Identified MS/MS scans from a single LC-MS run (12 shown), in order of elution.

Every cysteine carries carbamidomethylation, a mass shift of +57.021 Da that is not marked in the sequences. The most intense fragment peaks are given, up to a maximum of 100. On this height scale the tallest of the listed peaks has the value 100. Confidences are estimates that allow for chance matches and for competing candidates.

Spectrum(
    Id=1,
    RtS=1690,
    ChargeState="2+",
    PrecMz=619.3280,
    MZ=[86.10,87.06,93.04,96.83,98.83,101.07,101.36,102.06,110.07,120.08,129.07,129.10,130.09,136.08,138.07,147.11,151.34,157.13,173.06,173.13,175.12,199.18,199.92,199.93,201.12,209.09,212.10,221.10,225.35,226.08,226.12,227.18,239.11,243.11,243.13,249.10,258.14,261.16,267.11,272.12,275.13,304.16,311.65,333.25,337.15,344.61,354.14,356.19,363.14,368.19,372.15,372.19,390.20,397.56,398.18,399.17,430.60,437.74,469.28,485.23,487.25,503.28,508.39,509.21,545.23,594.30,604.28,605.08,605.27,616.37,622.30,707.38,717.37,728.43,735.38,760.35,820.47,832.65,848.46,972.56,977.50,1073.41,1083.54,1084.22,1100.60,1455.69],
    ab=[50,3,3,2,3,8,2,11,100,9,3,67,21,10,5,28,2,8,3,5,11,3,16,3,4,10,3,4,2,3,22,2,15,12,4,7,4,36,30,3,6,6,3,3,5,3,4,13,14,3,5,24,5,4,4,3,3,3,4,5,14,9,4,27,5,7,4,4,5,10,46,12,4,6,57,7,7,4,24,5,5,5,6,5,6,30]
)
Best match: HENQLLLENK
Certainty: 0.90
Mods: none | Formula: C53H88N16O18 | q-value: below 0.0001
Fragment annotation:
86.10,L/I immonium
87.06,N immonium
101.07,Q immonium
102.06,E immonium
110.07,H immonium
129.10,y1-18
130.09,y1-17
147.11,y1
199.18,int LL-28
227.18,int LL
239.11,a2
243.11,int NQ
243.13,int LE
249.10,b2-18
261.16,y2
267.11,b2
311.65,b5^2
354.14,int ENQ-18
356.19,int NQL
363.14,b3-18
368.19,b6^2
372.15,int ENQ
372.19,y3-18
390.20,y3
469.28,int NQLL
485.23,int ENQL
503.28,y4
509.21,b4
594.30,a5
604.28,b5-18
605.27,b5-17
616.37,y5
622.30,b5
707.38,a6
717.37,b6-18
735.38,b6
820.47,a7
848.46,b7
977.50,b8
1100.60,y9

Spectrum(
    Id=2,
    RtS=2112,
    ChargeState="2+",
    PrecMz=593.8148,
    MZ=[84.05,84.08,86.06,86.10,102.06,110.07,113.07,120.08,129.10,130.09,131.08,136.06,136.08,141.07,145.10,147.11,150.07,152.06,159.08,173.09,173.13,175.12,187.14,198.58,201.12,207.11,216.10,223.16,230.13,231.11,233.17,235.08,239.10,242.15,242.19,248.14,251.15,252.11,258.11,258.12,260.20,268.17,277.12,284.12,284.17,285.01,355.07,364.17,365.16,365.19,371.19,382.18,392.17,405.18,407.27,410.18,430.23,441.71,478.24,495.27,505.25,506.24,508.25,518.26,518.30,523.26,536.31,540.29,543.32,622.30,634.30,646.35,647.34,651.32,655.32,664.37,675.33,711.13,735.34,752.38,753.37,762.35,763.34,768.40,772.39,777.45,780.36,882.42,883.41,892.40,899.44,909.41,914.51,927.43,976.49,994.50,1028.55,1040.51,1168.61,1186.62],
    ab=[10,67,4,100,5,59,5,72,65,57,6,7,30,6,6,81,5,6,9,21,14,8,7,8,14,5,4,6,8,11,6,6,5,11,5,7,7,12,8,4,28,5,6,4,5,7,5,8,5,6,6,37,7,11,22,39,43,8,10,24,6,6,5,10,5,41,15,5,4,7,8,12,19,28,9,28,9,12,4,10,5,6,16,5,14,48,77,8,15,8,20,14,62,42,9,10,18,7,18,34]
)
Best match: GTNHIQEFLK
Certainty: 0.99
Mods: none | Formula: C53H83N15O16 | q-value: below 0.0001 | From protein: 1-acyl-sn-glycerol-3-phosphate acyltransferase (FUT82_00990, A0A0B7GYV1)
Fragment annotation:
84.05,E-18 immonium
84.08,K-17 immonium
86.10,L/I immonium
102.06,E immonium
110.07,H immonium
120.08,F immonium
129.10,y1-18
130.09,y1-17
131.08,a2
141.07,b2-18
147.11,y1
159.08,b2
216.10,int TN
223.16,int HI-28
242.15,int IQ
242.19,y2-18
251.15,int HI
252.11,int NH
258.11,int QE
260.20,y2
277.12,int EF
365.19,int NHI
371.19,int IQE
382.18,a4
392.17,b4-18
405.18,int QEF
407.27,y3
410.18,b4
495.27,a5
505.25,b5-18
506.24,b5-17
508.25,int HIQE
518.26,int IQEF
518.30,y4-18
523.26,b5
536.31,y4
634.30,b6-17
646.35,y5-18
647.34,y5-17
651.32,b6
664.37,y5
762.35,b7-18
763.34,b7-17
777.45,y6
780.36,b7
899.44,a8
914.51,y7
927.43,b8
1028.55,y8
1040.51,b9
1186.62,precursor

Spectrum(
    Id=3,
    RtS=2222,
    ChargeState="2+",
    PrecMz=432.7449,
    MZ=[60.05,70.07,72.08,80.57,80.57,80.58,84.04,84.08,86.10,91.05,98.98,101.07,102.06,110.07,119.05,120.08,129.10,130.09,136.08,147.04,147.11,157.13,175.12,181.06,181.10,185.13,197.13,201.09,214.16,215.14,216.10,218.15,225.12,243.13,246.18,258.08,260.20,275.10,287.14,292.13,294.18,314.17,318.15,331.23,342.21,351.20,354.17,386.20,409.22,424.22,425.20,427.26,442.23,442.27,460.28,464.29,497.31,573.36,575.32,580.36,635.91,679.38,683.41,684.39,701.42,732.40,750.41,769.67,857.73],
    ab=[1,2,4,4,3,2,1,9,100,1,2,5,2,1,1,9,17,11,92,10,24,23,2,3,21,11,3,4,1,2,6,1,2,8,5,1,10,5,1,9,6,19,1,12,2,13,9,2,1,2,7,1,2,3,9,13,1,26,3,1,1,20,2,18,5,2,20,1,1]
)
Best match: YQIEALK
Certainty: 0.99
Mods: none | Formula: C40H65N9O12 | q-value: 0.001 | From protein: DEAD/DEAH box helicase (FUT82_06630, A0A0B7GQG5)
Fragment annotation:
84.04,E-18 immonium
84.08,K-17 immonium
86.10,L/I immonium
101.07,Q immonium
102.06,E immonium
129.10,y1-18
130.09,y1-17
136.08,Y immonium
147.11,y1
201.09,int EA
215.14,int IE-28
225.12,int IE-18
243.13,int IE
260.20,y2
275.10,b2-17
292.13,b2
314.17,int IEA
331.23,y3
342.21,y6-18^2
427.26,int IEAL
442.23,int QIEA
442.27,y4-18
460.28,y4
573.36,y5
683.41,y6-18
684.39,y6-17
701.42,y6
Looks chimeric with: LASQLGFK, 2+, precursor 432.25. Ions: b2 185.13, y2 294.18, y3 351.20, y4 464.29, y6 679.38, y7 750.41

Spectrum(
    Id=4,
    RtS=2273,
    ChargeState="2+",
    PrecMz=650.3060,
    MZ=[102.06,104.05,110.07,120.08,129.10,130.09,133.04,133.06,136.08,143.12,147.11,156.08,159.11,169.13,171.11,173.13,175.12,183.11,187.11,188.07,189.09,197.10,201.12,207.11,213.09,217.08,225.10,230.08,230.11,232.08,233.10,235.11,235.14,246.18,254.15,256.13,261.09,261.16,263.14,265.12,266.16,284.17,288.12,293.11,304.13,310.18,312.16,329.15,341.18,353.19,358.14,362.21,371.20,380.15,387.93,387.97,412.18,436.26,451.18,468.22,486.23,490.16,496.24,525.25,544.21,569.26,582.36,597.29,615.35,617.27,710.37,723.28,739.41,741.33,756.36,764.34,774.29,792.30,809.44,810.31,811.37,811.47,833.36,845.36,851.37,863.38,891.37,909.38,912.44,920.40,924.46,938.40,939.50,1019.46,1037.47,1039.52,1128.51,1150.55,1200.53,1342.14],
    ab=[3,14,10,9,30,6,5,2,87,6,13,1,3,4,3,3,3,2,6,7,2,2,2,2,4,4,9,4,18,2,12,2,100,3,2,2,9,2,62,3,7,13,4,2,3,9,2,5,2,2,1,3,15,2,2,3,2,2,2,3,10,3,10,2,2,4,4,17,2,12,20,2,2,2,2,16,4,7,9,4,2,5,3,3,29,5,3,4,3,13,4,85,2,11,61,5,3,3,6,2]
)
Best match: VYVSSFMDSHK
Certainty: 0.99
Mods: none | Formula: C58H86N14O18S | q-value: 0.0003 | From protein: Ribosome-binding factor A (rbfA, A0A0B7H1K7)
Fragment annotation:
104.05,M immonium
110.07,H immonium
120.08,F immonium
129.10,y1-18
130.09,y1-17
136.08,Y immonium
147.11,y1
159.11,int VS-28
187.11,int VS
197.10,int SH-28
207.11,int SF-28
225.10,int SH
235.11,int SF
235.14,a2
263.14,b2
266.16,y2-18
284.17,y2
353.19,y3-18
362.21,b3
371.20,y3
468.22,y4-18
486.23,y4
617.27,y5
764.34,y6
833.36,y7-18
851.37,y7
920.40,y8-18
938.40,y8
1019.46,y9-18
1037.47,y9
1200.53,y10

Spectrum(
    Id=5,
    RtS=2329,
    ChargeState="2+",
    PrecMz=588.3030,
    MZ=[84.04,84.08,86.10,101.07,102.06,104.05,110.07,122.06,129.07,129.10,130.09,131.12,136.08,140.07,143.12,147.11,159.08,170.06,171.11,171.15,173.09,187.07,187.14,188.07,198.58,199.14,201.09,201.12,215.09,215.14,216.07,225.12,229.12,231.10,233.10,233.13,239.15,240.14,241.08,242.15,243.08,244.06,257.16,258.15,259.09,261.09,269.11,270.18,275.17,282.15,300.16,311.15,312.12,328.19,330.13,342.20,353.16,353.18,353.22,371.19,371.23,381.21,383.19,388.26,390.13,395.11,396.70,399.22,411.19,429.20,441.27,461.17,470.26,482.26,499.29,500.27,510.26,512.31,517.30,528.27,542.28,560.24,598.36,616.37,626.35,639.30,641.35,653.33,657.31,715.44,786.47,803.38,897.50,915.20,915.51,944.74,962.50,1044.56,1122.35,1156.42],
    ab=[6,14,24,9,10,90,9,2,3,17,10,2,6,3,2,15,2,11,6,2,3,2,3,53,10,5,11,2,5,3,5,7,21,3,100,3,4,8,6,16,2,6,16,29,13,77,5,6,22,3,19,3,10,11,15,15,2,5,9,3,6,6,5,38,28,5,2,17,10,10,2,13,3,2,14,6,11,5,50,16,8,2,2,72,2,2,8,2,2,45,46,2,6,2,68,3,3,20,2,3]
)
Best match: MEEAVVELQK
Certainty: 0.99
Mods: none | Formula: C50H86N12O18S | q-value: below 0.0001
Fragment annotation:
84.04,E-18 immonium
84.08,K-17 immonium
86.10,L/I immonium
101.07,Q immonium
102.06,E immonium
104.05,M immonium
129.10,y1-18
130.09,y1-17
143.12,int AV-28
147.11,y1
171.11,int AV
171.15,int VV-28
173.09,int EA-28
199.14,int VV
201.09,int EA
201.12,int VE-28
229.12,int VE
231.10,int EE-28
233.10,a2
241.08,int EE-18
242.15,int LQ
243.08,b2-18
257.16,y2-18
258.15,y2-17
259.09,int EE
261.09,b2
270.18,int AVV
275.17,y2
282.15,int EAV-18
300.16,int EAV
312.12,int EEA-18
328.19,int VVE
330.13,int EEA
342.20,int VEL
353.18,int ELQ-18
371.19,int ELQ
371.23,y3-17
388.26,y3
390.13,b3
399.22,int EAVV
429.20,int EEAV
441.27,int VVEL
461.17,b4
470.26,int VELQ
499.29,y4-18
500.27,y4-17
517.30,y4
560.24,b5
598.36,y5-18
616.37,y5
715.44,y6
786.47,y7
897.50,y8-18
915.51,y8
1044.56,y9

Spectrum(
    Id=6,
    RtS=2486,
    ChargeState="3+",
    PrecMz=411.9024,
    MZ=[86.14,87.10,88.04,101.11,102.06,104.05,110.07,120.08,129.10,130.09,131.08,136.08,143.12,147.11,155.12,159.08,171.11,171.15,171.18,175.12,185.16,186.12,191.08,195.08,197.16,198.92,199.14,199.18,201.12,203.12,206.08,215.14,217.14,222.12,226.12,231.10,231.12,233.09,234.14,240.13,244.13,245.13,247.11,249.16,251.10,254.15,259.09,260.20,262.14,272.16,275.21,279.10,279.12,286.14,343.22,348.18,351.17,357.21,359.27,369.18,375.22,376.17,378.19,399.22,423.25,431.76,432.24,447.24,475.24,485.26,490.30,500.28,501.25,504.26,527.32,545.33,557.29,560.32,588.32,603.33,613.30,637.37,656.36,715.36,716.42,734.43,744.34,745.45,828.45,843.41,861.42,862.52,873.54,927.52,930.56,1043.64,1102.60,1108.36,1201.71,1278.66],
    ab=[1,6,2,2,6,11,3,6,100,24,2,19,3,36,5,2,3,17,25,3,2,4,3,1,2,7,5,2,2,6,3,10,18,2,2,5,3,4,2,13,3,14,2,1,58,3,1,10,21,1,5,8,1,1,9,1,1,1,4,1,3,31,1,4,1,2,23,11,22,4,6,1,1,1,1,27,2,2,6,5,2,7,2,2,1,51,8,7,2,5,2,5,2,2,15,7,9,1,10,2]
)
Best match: IEEKPFMVIK
Certainty: 0.99
Mods: none | Formula: C58H96N12O15S | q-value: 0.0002 | From protein: Transcriptional repressor NrdR (nrdR, A0A0B7H174)
Fragment annotation:
101.11,K immonium
102.06,E immonium
104.05,M immonium
120.08,F immonium
129.10,y1-18
130.09,y1-17
147.11,y1
215.14,a2
260.20,y2
359.27,y3
376.17,int PFM
378.19,int FMV
423.25,y7-17^2
431.76,y7^2
475.24,int PFMV
490.30,y4
500.28,b4
504.26,int KPFM
588.32,int PFMVI
637.37,y5
734.43,y6
862.52,y7
1102.60,y9-18

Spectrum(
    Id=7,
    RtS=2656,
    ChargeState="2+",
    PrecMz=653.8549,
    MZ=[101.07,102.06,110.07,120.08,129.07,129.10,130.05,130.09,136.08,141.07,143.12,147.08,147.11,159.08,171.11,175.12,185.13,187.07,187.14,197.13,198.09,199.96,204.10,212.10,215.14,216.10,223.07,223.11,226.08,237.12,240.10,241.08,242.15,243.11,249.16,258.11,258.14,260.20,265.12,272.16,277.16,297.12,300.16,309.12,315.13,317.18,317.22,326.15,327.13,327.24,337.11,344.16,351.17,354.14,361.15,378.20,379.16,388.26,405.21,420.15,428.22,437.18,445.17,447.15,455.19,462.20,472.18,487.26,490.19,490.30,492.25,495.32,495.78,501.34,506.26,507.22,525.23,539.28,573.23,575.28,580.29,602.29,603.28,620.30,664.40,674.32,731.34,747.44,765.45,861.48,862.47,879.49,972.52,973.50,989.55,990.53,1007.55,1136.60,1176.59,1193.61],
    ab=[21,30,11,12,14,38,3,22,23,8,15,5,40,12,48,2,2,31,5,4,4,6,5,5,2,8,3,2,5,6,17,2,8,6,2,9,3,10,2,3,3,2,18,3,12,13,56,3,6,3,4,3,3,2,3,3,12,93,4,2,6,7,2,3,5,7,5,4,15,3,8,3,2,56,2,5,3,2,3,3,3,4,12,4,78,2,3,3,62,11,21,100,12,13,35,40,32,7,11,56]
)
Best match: LGEQNTYIAGLK
Certainty: 0.99
Mods: none | Formula: C58H95N15O19 | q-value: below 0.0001
Fragment annotation:
101.07,Q immonium
102.06,E immonium
129.07,int AG
129.10,y1-18
130.09,y1-17
136.08,Y immonium
143.12,a2
147.11,y1
159.08,int GE-28
171.11,b2
185.13,int IA
187.07,int GE
198.09,int NT-18
216.10,int NT
237.12,int TY-28
240.10,int EQ-18
242.15,int IAG
243.11,int QN
249.16,int YI-28
258.11,int EQ
260.20,y2
265.12,int TY
272.16,a3
277.16,int YI
297.12,int GEQ-18
300.16,b3
315.13,int GEQ
317.22,y3
326.15,int QNT-18
344.16,int QNT
361.15,int NTY-18
378.20,int TYI
379.16,int NTY
388.26,y4
405.21,int YIAG
428.22,b4
492.25,int NTYI
501.34,y5
507.22,int QNTY
525.23,b5-17
664.40,y6
747.44,y7-18
765.45,y7
861.48,y8-18
862.47,y8-17
879.49,y8
989.55,y9-18
990.53,y9-17
1007.55,y9
1136.60,y10
1176.59,y11-17
1193.61,y11

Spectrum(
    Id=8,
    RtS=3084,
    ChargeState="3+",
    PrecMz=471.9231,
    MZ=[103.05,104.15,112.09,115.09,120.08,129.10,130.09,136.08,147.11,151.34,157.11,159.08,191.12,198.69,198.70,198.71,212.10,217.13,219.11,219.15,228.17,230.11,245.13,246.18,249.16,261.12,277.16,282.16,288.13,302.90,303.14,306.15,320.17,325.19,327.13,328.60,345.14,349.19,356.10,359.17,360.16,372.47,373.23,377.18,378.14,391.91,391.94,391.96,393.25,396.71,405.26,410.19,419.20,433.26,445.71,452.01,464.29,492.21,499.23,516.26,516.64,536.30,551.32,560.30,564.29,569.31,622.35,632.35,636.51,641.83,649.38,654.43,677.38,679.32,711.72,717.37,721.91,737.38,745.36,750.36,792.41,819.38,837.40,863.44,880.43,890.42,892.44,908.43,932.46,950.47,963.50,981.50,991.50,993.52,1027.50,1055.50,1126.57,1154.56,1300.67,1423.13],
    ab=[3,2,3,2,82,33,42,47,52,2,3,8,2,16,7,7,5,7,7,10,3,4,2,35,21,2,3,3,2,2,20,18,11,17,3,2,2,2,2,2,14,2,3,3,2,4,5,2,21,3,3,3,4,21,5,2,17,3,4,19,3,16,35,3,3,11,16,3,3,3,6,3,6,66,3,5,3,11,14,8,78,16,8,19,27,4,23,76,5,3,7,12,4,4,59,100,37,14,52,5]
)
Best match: LYRPFDASAFVK
Certainty: 0.99
Mods: none | Formula: C68H100N16O17 | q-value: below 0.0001
Fragment annotation:
112.09,R-17 immonium
120.08,F immonium
129.10,y1-18
130.09,y1-17
136.08,Y immonium
147.11,y1
159.08,int AS
191.12,int AF-28
212.10,int ASA-18
217.13,b3^2
219.11,int AF
228.17,y2-18
230.11,int ASA
245.13,int PF
246.18,y2
249.16,a2
277.16,b2
288.13,int SAF-18
306.15,int SAF
320.17,int YR
345.14,int DASA
360.16,int PFD
377.18,int ASAF
393.25,y3
396.71,b6^2
405.26,a3
433.26,b3
464.29,y4
516.26,int RPFD
551.32,y5
560.30,y10-18^2
564.29,int YRPF
569.31,y10^2
622.35,y6
641.83,y11-18^2
649.38,a5
677.38,b5
737.38,y7
792.41,b6
863.44,b7
932.46,b8-18
950.47,b8
963.50,y9-18
981.50,y9
1300.67,y11

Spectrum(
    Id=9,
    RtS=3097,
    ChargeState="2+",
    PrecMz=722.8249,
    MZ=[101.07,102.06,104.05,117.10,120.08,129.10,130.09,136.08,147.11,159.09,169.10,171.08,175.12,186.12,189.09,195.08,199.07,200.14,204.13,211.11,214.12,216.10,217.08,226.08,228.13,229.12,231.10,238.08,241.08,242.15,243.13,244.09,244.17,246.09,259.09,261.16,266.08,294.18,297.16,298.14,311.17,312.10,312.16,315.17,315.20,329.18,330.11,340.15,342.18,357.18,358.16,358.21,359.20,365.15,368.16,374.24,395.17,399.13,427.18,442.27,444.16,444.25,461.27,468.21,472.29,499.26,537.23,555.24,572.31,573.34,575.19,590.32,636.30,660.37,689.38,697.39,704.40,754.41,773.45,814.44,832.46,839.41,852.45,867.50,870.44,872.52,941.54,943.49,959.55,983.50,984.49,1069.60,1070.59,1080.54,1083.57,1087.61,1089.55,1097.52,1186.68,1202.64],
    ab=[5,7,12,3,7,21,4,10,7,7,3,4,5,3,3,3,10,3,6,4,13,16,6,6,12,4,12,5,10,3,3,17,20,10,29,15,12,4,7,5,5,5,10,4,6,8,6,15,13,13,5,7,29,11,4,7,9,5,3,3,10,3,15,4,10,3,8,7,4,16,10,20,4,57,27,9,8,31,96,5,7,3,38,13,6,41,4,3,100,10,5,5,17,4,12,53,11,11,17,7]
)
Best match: ESMNMYVESLGGK
Certainty: 0.99
Mods: none | Formula: C60H97N15O22S2 | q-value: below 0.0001 | From protein: DUF1926 domain-containing protein (FUT82_15495, A0A0B7GZ55)
Fragment annotation:
102.06,a1
104.05,M immonium
129.10,y1-18
130.09,y1-17
136.08,Y immonium
147.11,y1
186.12,y2-18
189.09,a2
199.07,b2-18
204.13,y2
217.08,b2
261.16,y3
330.11,b3-18
374.24,y4
444.16,b4-18
444.25,y5-17
461.27,y5
572.31,y6-18
575.19,b5-18
590.32,y6
689.38,y7
852.45,y8
983.50,y9
1097.52,y10
Looks chimeric with: EEVQSVLSTLPSR, 2+, precursor 722.89. Ions: y1 175.12, b2 259.09, b3 358.16, y3 359.20, y4 472.29, y5 573.34, y6 660.37, y7 773.45, y8 872.52, y9 959.55, y10 1087.61, y11 1186.68

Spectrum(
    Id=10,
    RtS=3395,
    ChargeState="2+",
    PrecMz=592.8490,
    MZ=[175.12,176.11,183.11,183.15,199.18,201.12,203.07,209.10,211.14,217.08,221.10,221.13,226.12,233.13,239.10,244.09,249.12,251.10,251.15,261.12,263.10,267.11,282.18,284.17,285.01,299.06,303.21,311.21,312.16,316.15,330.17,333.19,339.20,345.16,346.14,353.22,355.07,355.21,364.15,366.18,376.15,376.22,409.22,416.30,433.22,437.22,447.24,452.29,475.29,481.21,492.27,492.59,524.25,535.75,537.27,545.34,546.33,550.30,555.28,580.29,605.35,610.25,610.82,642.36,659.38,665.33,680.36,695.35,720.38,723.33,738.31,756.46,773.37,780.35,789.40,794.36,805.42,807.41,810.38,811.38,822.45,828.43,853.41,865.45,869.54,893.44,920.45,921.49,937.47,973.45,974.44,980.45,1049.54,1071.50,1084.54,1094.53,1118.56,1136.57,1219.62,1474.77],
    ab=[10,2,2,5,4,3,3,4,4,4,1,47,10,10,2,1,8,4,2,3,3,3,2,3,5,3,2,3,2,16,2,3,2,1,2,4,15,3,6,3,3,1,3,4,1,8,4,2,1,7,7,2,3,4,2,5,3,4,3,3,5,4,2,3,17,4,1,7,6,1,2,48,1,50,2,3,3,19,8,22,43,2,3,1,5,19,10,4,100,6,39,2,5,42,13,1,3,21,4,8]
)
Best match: SDLLPLAVAASK
Certainty: 0.90
Mods: none | Formula: C53H93N13O17 | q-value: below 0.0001 | From protein: Sugar ABC transporter substrate-binding protein (FUT82_05780, A0AAE6M7A2)
Fragment annotation:
203.07,b2
316.15,b3
376.22,y4
475.29,y5
546.33,y6
756.46,y8
869.54,y9
Looks chimeric with: AVEHLDDLPGALSELSDLHAHK, 4+, precursor 592.56. Ions: y2 284.17, y3 355.21, b4 437.22, y4 492.27, b5 550.30, y5 605.35, b6 665.33, y6 720.38, b7 780.35, y7 807.41, b8 893.44, y9 1049.54, b11 1118.56, y10 1136.57, y14 1474.77

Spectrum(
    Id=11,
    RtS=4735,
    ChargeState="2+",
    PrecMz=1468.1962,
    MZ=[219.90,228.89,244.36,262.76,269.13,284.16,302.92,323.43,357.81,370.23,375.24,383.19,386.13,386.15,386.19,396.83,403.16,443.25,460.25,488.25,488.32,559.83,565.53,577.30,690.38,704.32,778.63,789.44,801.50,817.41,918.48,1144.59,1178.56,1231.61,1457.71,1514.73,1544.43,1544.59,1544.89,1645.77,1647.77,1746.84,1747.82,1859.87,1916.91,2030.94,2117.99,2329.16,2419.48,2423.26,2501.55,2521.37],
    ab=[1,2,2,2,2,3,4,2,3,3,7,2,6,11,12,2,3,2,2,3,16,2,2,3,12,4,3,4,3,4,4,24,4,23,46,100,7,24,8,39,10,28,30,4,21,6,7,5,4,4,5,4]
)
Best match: TSLWTDISDGLTMGPESPEEVSDITVR
Certainty: 0.99
Mods: none | Formula: C125H199N31O48S | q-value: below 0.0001
Fragment annotation:
284.16,b3-18
375.24,y3
403.16,int WTD
488.25,b4
488.32,y4
690.38,y6
704.32,b6
789.44,y7
817.41,b7
918.48,y8
1144.59,y10
1231.61,y11
1457.71,y13
1514.73,y14
1645.77,y15
1746.84,y16
1859.87,y17
1916.91,y18

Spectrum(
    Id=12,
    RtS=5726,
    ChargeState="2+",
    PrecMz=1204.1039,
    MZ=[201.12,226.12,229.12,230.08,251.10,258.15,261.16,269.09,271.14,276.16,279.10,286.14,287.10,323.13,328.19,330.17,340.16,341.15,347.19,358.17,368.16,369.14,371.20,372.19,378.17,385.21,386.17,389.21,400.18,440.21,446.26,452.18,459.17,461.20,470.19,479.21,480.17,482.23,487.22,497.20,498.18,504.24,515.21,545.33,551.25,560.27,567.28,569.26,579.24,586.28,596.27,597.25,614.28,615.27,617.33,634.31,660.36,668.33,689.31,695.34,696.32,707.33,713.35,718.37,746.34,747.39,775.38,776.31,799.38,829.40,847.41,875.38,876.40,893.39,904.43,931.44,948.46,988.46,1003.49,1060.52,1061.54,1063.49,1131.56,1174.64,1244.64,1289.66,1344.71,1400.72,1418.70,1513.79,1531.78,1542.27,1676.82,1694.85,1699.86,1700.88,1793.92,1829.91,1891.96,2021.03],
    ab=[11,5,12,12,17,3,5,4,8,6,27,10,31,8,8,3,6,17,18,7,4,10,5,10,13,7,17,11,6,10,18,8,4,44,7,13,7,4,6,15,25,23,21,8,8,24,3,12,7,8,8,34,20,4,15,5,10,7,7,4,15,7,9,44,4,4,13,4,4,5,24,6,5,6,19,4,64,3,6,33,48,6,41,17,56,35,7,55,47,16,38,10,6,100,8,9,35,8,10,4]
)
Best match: DNGVEVVYLEDLITETLDQNK
Certainty: 0.99
Mods: none | Formula: C104H167N25O40 | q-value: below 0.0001 | From protein: Arginine deiminase (arcA, A0AAE6IX00)
Fragment annotation:
201.12,int VE-28
229.12,int VE
230.08,b2
261.16,y2
269.09,b3-18
271.14,int NGV
286.14,int GVE
287.10,b3
328.19,int VEV
330.17,int TLD
358.17,a4
368.16,b4-18
369.14,b4-17
371.20,y3-18
372.19,y3-17
385.21,int GVEV
386.17,b4
389.21,y3
400.18,int NGVE
487.22,y4-17
497.20,b5-18
498.18,b5-17
504.24,y4
515.21,b5
586.28,a6
596.27,b6-18
597.25,b6-17
614.28,b6
617.33,y5
695.34,b7-18
696.32,b7-17
713.35,b7
718.37,y6
829.40,y7-18
847.41,y7
931.44,y8-17
948.46,y8
1174.64,y10
1289.66,y11
1418.70,y12
1531.78,y13
1694.85,y14
1793.92,y15
Looks chimeric with: DYVTVEGELGVLAGVEDDVVAEK, 2+, precursor 1203.60. Ions: y2 276.16, b2 279.10, y3 347.19, b3 378.17, y4 446.26, b4 479.21, y5 545.33, y6 660.36, b6 707.33, y7 775.38, b8 893.39, y8 904.43, y9 1003.49, y10 1060.52, b10 1063.49, y11 1131.56, y12 1244.64

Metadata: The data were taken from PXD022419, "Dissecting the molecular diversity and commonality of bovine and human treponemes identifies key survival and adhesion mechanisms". Sample details: organism: Treponema phagedenis; material: cell pellet. The enzyme used for digestion was trypsin. Instrument: Q Exactive.